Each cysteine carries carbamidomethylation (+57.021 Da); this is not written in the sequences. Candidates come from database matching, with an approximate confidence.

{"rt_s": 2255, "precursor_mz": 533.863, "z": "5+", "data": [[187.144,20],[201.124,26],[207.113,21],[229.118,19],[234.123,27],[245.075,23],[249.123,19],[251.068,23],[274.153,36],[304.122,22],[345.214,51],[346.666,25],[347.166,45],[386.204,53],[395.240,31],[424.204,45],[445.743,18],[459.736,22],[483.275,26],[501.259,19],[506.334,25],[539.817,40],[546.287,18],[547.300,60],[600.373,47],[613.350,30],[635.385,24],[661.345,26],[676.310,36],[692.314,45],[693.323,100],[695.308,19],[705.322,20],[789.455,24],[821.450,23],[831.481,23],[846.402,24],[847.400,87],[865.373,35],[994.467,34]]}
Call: SMKPYEEMSIDEFLDLHPEVKK [0.60]
Identified fragments:
ion	m/z
y5	600.373
y9^2	539.817
b7	865.373
y10^2	613.350
y8^2	483.275

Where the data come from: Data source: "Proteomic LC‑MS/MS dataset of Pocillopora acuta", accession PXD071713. Origin (species): Pocillopora acuta. Sample details: material: whole larvae (pool of 10); time: planula larva. The enzyme used for digestion was trypsin. Data were collected with HCD fragmentation on Q Exactive HF.